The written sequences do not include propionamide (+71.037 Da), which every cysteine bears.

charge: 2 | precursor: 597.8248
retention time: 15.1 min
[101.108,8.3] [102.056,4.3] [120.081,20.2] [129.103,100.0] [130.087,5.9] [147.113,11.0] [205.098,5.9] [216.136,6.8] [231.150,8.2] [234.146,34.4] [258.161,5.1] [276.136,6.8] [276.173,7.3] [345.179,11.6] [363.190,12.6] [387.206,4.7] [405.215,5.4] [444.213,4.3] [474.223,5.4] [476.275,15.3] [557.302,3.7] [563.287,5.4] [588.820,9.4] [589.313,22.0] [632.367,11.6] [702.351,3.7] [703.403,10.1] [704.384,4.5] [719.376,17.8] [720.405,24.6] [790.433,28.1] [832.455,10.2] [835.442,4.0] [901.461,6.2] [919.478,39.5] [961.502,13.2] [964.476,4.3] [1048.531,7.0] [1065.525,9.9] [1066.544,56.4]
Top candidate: KFESAGVIESK
Estimated confidence: confident
Mods: none; Calculated mass: 1193.6292 Da; Precursor error: +4.9 ppm; Cleavages seen: 9 of 10; Precursor neutral mass: 1193.635 Da; Stretches of unproven order: G6-V7
Peak assignments:
[101.108,8.3](a1) [102.056,4.3](imm(E)) [120.081,20.2](imm(F)) [129.103,100.0](y1-18) [130.087,5.9](y1-17) [147.113,11.0](y1) [205.098,5.9](unassigned) [216.136,6.8](y2-18) [231.150,8.2](unassigned) [234.146,34.4](y2) [258.161,5.1](b2-18) [276.136,6.8](unassigned) [276.173,7.3](b2) [345.179,11.6](y3-18) [363.190,12.6](y3) [387.206,4.7](b3-18) [405.215,5.4](b3) [444.213,4.3](unassigned) [474.223,5.4](unassigned) [476.275,15.3](y4) [557.302,3.7](unassigned) [563.287,5.4](b5) [588.820,9.4](prec-18(2+)) [589.313,22.0](prec-17(2+)) [632.367,11.6](y6) [702.351,3.7](b7-17) [703.403,10.1](y7) [704.384,4.5](unassigned) [719.376,17.8](b7) [720.405,24.6](unassigned) [790.433,28.1](y8) [832.455,10.2](b8) [835.442,4.0](unassigned) [901.461,6.2](y9-18) [919.478,39.5](y9) [961.502,13.2](b9) [964.476,4.3](unassigned) [1048.531,7.0](b10) [1065.525,9.9](unassigned) [1066.544,56.4](y10)

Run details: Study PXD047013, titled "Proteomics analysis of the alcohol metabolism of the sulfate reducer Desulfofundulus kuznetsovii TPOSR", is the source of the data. The analysed material came from Desulfofundulus sp. TPOSR. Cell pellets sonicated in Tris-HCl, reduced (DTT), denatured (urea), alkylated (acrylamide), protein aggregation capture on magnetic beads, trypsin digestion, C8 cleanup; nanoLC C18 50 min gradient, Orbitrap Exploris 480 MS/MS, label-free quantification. The enzyme used for digestion was trypsin. Acquisition details: instrument Orbitrap Exploris 480, fragmentation HCD.